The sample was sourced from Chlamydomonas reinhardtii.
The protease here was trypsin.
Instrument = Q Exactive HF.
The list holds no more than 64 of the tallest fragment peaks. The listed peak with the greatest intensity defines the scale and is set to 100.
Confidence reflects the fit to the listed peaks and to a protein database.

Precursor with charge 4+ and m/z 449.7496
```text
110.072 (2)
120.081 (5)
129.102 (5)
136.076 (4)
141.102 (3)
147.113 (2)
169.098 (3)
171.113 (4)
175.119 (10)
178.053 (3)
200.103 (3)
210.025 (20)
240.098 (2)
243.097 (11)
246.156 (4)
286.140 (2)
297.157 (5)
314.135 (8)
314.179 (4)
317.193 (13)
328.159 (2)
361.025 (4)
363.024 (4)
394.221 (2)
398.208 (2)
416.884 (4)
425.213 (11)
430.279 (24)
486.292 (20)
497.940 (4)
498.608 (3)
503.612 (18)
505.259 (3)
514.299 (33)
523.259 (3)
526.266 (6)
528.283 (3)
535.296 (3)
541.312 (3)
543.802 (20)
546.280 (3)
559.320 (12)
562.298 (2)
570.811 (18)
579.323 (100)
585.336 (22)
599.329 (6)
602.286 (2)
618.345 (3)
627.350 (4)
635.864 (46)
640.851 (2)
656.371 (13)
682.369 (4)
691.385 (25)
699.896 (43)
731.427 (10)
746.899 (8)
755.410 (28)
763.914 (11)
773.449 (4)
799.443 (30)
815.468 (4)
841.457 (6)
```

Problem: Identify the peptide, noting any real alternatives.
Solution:
1. TPAQQIADRQKELAAR, 99%

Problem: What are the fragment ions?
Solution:
m/z 175.12: y1+
m/z 246.16: y2+
m/z 317.19: y3+
m/z 430.28: y4+
m/z 559.32: y5+
m/z 815.47: y7+
m/z 486.29: y8++
m/z 543.80: y9++
m/z 579.32: y10++
m/z 635.86: y11++
m/z 699.90: y12++
m/z 799.44: y14++
m/z 398.21: b4+
m/z 526.27: b5+
m/z 541.31: y5-H2O+
m/z 535.30: y9-NH3++
m/z 570.81: y10-NH3++
m/z 627.35: y11-NH3++
m/z 691.39: y12-NH3++
m/z 755.41: y13-NH3++
m/z 546.28: b10-H2O++
m/z 171.11: a2+
m/z 599.33: precursor+++
m/z 141.10: int. PA-CO
m/z 169.10: int. PA
m/z 200.10: int. AQ
m/z 297.16: int. PAQ
m/z 425.21: int. PAQQ

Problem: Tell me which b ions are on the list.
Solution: b4 and b5.

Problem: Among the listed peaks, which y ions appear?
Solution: y1, y2, y3, y4, y5, y7, y8, y9, y10, y11, y12 and y14.

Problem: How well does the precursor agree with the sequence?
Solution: Theory gives m/z 449.7498; the error is then -0.4 ppm.